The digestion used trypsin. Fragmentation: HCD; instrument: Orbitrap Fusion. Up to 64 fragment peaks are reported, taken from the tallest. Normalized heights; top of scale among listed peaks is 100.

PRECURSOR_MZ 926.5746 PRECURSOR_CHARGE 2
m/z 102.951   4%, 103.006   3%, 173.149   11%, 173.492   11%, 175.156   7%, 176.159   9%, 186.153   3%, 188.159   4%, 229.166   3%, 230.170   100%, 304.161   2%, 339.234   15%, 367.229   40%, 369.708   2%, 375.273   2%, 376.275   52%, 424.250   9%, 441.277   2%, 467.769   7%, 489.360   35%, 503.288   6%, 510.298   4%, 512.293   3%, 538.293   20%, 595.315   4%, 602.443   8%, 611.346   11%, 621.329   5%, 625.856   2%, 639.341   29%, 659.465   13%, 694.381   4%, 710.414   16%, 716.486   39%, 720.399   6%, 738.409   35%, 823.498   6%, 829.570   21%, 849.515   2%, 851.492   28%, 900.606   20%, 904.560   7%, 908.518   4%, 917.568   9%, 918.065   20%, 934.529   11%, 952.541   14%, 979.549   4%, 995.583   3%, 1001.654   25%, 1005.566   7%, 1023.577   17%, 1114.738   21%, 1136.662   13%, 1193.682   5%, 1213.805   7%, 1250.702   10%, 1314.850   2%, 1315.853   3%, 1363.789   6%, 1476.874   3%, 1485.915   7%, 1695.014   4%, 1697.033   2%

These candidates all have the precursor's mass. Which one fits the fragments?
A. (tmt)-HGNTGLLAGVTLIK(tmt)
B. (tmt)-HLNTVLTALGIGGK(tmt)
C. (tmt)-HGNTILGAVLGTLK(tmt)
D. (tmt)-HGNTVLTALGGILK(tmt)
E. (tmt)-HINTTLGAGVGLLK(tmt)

The answer is D. How many b and y ions does each candidate match? 14 for A, 4 for B, 11 for C, 27 for D and 11 for E.

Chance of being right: 99%
Marked peaks:
mz,ion
230.170,cleaved tag
376.275,y(1)
367.229,b(1)
716.486,y(5)
738.409,b(5)
489.360,y(2)
639.341,b(4)
851.492,b(6)
1001.654,y(8)
1114.738,y(9)
829.570,y(6)
918.065,prec-NH3^2+
538.293,b(3)
900.606,y(7)
1023.577,b(8)
710.414,a(5)
339.234,a(1)
952.541,b(7)
659.465,y(4)
1136.662,b(9)
934.529,b(7)-H2O
611.346,a(4)
1250.702,b(11)
917.568,prec-H2O^2+
424.250,b(2)
602.443,y(3)
1213.805,y(10)
1005.566,b(8)-H2O
467.769,b(7)-H2O^2+
1485.915,y(13)
503.288,b(8)-H2O^2+
720.399,b(5)-H2O
823.498,a(6)
1363.789,b(12)
621.329,b(4)-H2O
1193.682,b(10)
510.298,a(3)
1476.874,b(13)
512.293,b(8)^2+
1315.853,y(11) M+1
995.583,a(8)
1314.850,y(11)
625.856,b(11)^2+